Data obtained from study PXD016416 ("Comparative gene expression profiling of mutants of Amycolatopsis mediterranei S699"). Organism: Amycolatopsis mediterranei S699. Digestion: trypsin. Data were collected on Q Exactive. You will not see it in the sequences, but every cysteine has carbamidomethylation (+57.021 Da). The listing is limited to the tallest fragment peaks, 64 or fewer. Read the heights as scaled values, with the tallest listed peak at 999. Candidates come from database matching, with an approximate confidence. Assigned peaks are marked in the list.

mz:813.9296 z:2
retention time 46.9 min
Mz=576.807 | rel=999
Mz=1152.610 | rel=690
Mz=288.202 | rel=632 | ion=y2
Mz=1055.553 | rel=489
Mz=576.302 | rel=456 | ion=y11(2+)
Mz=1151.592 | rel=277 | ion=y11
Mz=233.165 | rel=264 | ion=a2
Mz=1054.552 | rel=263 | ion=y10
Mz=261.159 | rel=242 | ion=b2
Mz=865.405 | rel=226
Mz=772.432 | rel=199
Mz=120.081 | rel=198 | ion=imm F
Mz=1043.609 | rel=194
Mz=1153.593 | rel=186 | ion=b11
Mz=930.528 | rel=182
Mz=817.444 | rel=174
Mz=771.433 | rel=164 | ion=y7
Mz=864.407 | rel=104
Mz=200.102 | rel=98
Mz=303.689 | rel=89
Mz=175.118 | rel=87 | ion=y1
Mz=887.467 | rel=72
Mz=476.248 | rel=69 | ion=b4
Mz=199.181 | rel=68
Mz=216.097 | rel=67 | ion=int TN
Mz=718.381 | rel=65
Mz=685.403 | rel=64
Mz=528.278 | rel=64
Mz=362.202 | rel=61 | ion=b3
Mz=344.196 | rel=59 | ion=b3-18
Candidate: FLTNPPADSPLADIR
Chance of being right: 99%
Modifications: none | Theoretical neutral mass: 1625.8413 Da | Bond coverage: 8 of 14 | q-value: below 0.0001 | From protein: Cytochrome P450 (RAM_03315, A0A9R0NR81) | Position in protein: 72-86 | Protein's organism: Amycolatopsis mediterranei | Order not fixed by the main ion series: F1-L2, P6-D8, S9-L11, A12-D13